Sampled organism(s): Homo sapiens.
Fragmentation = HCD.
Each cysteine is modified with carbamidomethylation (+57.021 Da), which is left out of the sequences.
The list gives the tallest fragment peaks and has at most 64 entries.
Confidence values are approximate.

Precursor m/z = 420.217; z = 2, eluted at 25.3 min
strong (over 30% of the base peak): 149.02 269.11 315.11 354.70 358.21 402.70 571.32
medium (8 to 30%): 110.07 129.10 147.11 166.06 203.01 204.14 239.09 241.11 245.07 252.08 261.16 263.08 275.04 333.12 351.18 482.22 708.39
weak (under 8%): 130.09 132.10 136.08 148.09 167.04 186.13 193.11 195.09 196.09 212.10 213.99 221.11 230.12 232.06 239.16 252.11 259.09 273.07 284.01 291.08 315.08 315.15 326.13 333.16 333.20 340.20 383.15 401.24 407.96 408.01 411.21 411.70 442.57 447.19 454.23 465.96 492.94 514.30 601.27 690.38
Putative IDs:
* MHGGVPGGK (99%)
Modified residues: none
Elemental formula: C35H58N12O10S
Organism: Homo sapiens
Peaks accounted for: 358.21: y4+, 354.70: y8++, 571.32: y7+, 269.11: b2+, 110.07: imm(H), 241.11: a2+, 129.10: y1-H2O+, 708.39: y8+, 482.22: b5+, 351.18: internal HGGV, 204.14: y2+, 261.16: y3+, 147.11: y1+, 340.20: y4-H2O+, 514.30: y6+, 326.13: b3+, 130.09: y1-NH3+, 186.13: y2-H2O+, 411.70: parent-NH3++, 383.15: b4+, 454.23: a5+, 212.10: internal PGG, 411.21: parent-H2O++, 195.09: internal HG